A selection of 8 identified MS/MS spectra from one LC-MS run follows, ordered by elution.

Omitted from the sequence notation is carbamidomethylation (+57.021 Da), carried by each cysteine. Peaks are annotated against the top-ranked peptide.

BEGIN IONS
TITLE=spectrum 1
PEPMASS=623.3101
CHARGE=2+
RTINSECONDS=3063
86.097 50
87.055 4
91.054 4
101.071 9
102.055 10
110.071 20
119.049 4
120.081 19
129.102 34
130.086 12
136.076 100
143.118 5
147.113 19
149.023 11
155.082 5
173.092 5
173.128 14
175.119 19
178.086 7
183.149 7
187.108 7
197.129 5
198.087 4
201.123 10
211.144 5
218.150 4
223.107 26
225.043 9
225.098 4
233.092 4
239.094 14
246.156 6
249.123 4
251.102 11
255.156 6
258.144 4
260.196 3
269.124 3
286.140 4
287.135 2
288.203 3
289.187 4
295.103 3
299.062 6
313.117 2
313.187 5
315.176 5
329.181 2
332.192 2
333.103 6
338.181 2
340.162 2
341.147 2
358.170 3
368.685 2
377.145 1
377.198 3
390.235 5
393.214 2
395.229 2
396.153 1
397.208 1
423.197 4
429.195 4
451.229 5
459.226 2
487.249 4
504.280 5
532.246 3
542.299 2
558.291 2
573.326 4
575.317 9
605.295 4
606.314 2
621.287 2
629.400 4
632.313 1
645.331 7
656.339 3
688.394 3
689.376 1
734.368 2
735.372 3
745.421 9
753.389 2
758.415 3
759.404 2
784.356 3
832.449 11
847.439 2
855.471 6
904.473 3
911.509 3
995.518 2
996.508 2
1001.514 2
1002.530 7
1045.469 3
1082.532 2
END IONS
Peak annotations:
| m/z | ion |
|---|---|
| 86.097 | immonium L/I |
| 87.055 | immonium N |
| 129.102 | y1-H2O |
| 130.086 | y1-NH3 |
| 136.076 | immonium Y |
| 147.113 | y1 |
| 155.082 | int(TA-H2O) |
| 173.092 | int(TA) |
| 201.123 | y2-NH3 |
| 218.150 | y2 |
| 223.107 | a2 |
| 233.092 | b2-H2O |
| 251.102 | b2 |
| 258.144 | int(SGI) |
| 269.124 | int(ANT-H2O) |
| 287.135 | int(ANT) |
| 289.187 | y3 |
| 329.181 | int(SGIA) |
| 358.170 | int(ANTA) |
| 390.235 | y4 |
| 396.153 | b3-H2O |
| 487.249 | y5-NH3 |
| 504.280 | y5 |
| 558.291 | y6-NH3 |
| 575.317 | y6 |
| 688.394 | y7 |
| 745.421 | y8 |
| 832.449 | y9 |
| 995.518 | y10 |
| 1082.532 | y11 |
Possible peptides:
  YSYSGIANTAAK (0.99)
Precursor error: +1.5 ppm | Matched intensity: 51% | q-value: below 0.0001 | Observed mass: 1244.606 Da

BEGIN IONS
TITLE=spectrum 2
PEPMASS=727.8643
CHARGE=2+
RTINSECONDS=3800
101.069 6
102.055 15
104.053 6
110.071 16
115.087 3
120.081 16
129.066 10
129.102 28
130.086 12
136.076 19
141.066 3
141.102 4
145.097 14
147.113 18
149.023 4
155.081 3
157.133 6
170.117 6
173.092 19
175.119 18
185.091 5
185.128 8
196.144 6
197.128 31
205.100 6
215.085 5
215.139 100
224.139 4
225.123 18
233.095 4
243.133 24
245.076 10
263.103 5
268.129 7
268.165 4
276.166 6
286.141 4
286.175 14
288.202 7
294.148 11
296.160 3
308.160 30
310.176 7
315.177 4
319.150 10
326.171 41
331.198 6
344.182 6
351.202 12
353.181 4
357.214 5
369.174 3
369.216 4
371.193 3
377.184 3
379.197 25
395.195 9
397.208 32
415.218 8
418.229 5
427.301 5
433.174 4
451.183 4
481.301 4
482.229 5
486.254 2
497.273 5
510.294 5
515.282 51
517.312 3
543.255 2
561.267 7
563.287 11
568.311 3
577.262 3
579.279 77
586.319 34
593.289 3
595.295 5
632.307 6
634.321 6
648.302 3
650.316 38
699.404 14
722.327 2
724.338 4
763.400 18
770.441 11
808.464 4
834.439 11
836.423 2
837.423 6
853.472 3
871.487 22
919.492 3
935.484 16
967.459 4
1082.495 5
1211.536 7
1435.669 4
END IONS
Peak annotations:
| m/z | ion |
|---|---|
| 102.055 | immonium E |
| 104.053 | immonium M |
| 129.102 | y1-H2O |
| 130.086 | y1-NH3 |
| 136.076 | immonium Y |
| 147.113 | y1 |
| 205.100 | a2 |
| 215.085 | b2-H2O |
| 233.095 | b2 |
| 310.176 | y2 |
| 808.464 | y6 |
Possible peptides:
  MTADEVKEQIYK (0.90)
Precursor error: +1.2 ppm | Matched intensity: 11% | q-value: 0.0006 | Observed mass: 1453.714 Da

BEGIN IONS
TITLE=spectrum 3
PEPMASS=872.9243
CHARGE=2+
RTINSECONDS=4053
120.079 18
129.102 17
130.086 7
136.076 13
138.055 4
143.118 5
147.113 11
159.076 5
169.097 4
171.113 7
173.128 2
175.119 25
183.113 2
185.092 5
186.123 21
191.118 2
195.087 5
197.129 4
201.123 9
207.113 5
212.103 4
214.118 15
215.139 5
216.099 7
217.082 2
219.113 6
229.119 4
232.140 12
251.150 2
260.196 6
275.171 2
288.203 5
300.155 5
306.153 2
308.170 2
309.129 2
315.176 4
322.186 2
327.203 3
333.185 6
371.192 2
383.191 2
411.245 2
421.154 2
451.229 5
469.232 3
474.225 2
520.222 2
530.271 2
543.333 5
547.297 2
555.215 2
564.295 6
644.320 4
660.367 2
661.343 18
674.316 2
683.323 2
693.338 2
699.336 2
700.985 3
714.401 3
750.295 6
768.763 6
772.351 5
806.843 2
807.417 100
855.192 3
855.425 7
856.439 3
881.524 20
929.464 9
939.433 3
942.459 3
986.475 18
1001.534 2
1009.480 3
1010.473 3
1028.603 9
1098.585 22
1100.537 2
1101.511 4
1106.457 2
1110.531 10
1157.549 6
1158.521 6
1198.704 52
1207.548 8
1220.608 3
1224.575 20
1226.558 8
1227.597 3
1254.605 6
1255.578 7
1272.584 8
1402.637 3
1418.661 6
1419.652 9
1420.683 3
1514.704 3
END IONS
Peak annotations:
| m/z | ion |
|---|---|
| 136.076 | immonium Y |
| 175.119 | y1 |
| 186.123 | a2 |
| 214.118 | b2 |
| 288.203 | y2 |
| 308.170 | int(IGH) |
| 309.129 | int(GHN) |
| 327.203 | b3 |
| 421.154 | int(PYC) |
| 520.222 | int(PYCV) |
| 530.271 | y4-NH3 |
| 547.297 | y4 |
| 693.338 | y5-NH3 |
| 807.417 | y6 |
| 1009.480 | y8 |
| 1110.531 | y9 |
| 1207.548 | y10-NH3 |
| 1224.575 | y10 |
| 1418.661 | y12 |
| 1514.704 | y13-NH3 |
Possible peptides:
  NVIGHNTSDPYCVIR (0.99)
Precursor error: -1.3 ppm | Matched intensity: 34% | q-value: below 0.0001 | Observed mass: 1743.834 Da

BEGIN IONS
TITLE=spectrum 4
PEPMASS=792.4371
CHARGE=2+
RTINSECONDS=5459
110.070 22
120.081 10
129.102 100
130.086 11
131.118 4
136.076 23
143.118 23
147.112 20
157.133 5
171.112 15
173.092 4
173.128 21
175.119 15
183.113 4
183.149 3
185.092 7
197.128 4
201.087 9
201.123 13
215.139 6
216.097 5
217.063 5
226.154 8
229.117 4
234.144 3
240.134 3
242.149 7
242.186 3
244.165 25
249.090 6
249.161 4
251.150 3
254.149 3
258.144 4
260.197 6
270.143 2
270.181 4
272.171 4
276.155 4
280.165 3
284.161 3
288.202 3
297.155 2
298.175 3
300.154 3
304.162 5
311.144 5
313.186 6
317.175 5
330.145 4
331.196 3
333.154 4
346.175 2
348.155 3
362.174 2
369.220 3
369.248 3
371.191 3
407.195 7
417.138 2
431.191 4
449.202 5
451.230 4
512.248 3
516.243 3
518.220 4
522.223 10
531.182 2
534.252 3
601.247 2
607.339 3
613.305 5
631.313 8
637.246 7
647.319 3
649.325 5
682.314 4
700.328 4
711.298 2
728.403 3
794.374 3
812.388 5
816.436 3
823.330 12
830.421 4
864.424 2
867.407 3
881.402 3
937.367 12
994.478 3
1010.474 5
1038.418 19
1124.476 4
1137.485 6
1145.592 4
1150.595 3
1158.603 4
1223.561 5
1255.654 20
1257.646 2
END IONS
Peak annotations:
| m/z | ion |
|---|---|
| 129.102 | y1-H2O |
| 130.086 | y1-NH3 |
| 136.076 | immonium Y |
| 147.112 | y1 |
| 173.128 | a2 |
| 183.113 | b2-H2O |
| 201.123 | b2 |
| 226.154 | y2-H2O |
| 244.165 | y2 |
| 280.165 | int(SLP-H2O) |
| 298.175 | int(SLP) |
| 313.186 | int(KPS) |
| 330.145 | int(PSY-H2O) |
| 348.155 | int(PSY) |
| 449.202 | int(PSYT) |
| 607.339 | y5 |
| 1158.603 | y10 |
| 1255.654 | y11 |
Possible peptides:
  SLKPSYTSLYSLPK (0.90)
Precursor error: -0.6 ppm | Matched intensity: 39% | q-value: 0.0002 | Observed mass: 1582.860 Da

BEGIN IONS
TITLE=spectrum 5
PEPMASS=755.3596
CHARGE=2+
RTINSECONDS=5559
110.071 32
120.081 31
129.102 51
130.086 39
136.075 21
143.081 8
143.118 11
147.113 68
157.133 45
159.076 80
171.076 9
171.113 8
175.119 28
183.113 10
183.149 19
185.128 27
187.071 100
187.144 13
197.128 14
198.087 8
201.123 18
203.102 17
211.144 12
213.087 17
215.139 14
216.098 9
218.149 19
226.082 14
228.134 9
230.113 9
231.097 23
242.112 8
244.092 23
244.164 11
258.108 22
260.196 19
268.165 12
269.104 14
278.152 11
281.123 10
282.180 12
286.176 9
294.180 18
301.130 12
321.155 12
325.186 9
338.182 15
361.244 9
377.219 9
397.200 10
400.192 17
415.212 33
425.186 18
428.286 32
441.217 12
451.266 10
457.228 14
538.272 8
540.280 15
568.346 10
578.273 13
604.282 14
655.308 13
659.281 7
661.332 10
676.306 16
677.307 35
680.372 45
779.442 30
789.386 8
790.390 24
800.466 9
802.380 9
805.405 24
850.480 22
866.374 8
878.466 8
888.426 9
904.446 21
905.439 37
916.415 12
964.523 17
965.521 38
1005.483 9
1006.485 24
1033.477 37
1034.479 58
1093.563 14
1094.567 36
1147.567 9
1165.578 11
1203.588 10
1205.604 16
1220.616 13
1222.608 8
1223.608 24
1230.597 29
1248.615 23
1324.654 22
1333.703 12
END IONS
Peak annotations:
| m/z | ion |
|---|---|
| 110.071 | immonium H |
| 120.081 | immonium F |
| 129.102 | y1-H2O |
| 130.086 | y1-NH3 |
| 136.075 | immonium Y |
| 147.113 | y1 |
| 159.076 | a2 |
| 187.071 | b2 |
| 198.087 | int(ASG-H2O) |
| 216.098 | int(ASG) |
| 230.113 | a3 |
| 258.108 | b3 |
| 278.152 | y2 |
| 397.200 | y3-H2O |
| 415.212 | y3 |
| 578.273 | y4 |
| 805.405 | y6 |
| 1165.578 | y10 |
Possible peptides:
  DAASGGFVNLYHMK (0.99)
Precursor error: -2.4 ppm | Matched intensity: 29% | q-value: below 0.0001 | Observed mass: 1508.705 Da

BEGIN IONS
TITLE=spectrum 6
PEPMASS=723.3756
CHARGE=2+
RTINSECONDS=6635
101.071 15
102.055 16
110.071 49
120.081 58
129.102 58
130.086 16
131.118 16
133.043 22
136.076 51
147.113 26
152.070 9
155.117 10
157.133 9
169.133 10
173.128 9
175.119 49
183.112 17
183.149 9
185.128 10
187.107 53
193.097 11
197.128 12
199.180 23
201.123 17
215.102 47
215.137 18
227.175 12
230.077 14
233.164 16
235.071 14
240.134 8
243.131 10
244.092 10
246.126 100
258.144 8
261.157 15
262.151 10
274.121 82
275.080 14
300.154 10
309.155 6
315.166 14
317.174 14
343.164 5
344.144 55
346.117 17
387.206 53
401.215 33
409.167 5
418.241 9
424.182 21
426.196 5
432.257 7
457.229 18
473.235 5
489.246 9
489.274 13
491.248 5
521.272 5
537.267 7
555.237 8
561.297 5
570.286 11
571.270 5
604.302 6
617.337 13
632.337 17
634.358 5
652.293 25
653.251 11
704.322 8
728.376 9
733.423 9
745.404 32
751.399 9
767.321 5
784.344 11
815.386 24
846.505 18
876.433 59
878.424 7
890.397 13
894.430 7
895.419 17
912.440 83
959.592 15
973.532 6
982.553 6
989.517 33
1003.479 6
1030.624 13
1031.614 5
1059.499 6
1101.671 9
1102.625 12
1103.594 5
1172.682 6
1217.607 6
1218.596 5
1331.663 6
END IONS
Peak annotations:
| m/z | ion |
|---|---|
| 101.071 | immonium Q |
| 102.055 | immonium E |
| 175.119 | y1 |
| 187.107 | a2 |
| 215.102 | b2 |
| 262.151 | y2 |
| 315.166 | int(AGVS) |
| 344.144 | b3 |
| 401.215 | y4-NH3 |
| 418.241 | y4 |
| 457.229 | b4 |
| 489.274 | y5 |
| 617.337 | y6 |
| 876.433 | y8 |
| 989.517 | y9 |
Possible peptides:
  DVELIMQQAGVSR (0.99)
Precursor error: +1.5 ppm | Matched intensity: 24% | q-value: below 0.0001 | Observed mass: 1444.737 Da
Likely also present: CLLFPPNDLDNK, 2+, precursor 723.35. Ions: y1 147.113, y2 261.157, b2 274.121, b3 387.206, b6 728.376, y7 815.386, y8 912.440

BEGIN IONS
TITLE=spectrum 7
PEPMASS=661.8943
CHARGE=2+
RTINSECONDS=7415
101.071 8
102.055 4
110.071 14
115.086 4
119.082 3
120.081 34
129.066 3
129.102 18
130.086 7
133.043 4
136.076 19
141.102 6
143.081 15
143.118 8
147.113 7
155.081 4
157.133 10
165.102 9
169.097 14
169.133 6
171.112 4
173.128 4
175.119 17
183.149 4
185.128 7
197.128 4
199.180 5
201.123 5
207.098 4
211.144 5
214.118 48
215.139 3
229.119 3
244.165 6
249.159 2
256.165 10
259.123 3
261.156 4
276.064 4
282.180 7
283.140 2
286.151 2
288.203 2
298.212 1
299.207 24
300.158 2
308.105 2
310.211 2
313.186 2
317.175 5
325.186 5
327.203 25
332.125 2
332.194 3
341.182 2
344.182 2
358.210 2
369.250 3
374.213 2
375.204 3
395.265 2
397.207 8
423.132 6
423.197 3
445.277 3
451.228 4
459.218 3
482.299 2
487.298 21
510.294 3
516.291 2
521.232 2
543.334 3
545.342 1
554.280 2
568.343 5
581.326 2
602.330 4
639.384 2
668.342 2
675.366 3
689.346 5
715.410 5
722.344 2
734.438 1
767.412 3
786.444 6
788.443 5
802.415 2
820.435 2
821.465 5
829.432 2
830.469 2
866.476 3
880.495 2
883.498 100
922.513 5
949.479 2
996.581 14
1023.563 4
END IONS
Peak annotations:
| m/z | ion |
|---|---|
| 101.071 | immonium Q |
| 115.086 | a2 |
| 143.081 | b2 |
| 175.119 | y1 |
| 214.118 | b3 |
| 256.165 | int(AAI) |
| 282.180 | int(IPA) |
| 286.151 | y2-NH3 |
| 298.212 | int(AII) |
| 299.207 | a4 |
| 313.186 | int(LAQ) |
| 327.203 | b4 |
| 358.210 | y6++ |
| 369.250 | int(AAII) |
| 374.213 | y3 |
| 395.265 | int(AIIP) |
| 397.207 | int(PALD) |
| 487.298 | y4 |
| 510.294 | int(PALDL) |
| 581.326 | int(PALDLA) |
| 602.330 | y5 |
| 715.410 | y6 |
| 786.444 | y7 |
| 866.476 | y8-NH3 |
| 883.498 | y8 |
| 996.581 | y9 |
Possible peptides:
  AAAIIPALDLAQR (0.99)
Precursor error: +1.7 ppm | Matched intensity: 49% | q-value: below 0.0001 | Observed mass: 1321.774 Da

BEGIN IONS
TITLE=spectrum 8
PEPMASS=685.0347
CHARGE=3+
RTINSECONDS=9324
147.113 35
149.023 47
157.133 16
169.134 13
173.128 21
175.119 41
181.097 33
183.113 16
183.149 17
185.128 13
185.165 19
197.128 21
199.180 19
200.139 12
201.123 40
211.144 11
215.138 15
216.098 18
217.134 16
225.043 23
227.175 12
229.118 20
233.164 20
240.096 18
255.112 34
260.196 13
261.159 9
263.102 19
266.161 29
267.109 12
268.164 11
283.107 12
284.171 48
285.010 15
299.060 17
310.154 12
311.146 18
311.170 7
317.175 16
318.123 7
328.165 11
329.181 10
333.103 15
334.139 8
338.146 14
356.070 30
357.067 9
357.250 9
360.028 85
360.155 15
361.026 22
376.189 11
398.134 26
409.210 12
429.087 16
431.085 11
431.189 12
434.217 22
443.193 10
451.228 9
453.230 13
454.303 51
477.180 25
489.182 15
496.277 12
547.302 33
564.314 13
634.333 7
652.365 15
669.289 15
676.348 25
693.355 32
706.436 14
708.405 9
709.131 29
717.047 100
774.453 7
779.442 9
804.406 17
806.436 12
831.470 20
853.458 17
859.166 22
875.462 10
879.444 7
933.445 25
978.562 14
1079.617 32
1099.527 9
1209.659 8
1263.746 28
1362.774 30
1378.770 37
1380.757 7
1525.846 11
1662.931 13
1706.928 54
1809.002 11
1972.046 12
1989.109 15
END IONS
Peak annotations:
| m/z | ion |
|---|---|
| 147.113 | y1 |
| 181.097 | b2-CH4SO |
| 266.161 | y2-H2O |
| 284.171 | y2 |
| 328.165 | b3-CH4SO |
| 443.193 | b4-CH4SO |
| 489.182 | b4-H2O |
| 779.442 | y7 |
| 831.470 | y15++ |
| 1362.774 | y12 |
| 1809.002 | y16 |
Possible peptides:
  M[Oxidation]PFDALTNLVRPIIGDHK (0.90)
Precursor error: -0.2 ppm | Matched intensity: 13% | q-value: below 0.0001 | Observed mass: 2052.082 Da

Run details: Taxonomy: Schistosoma mansoni. Conditions of this sample: material: male head; time: adult, 45 days after mouse infection; sex: male. Protein cleavage by trypsin.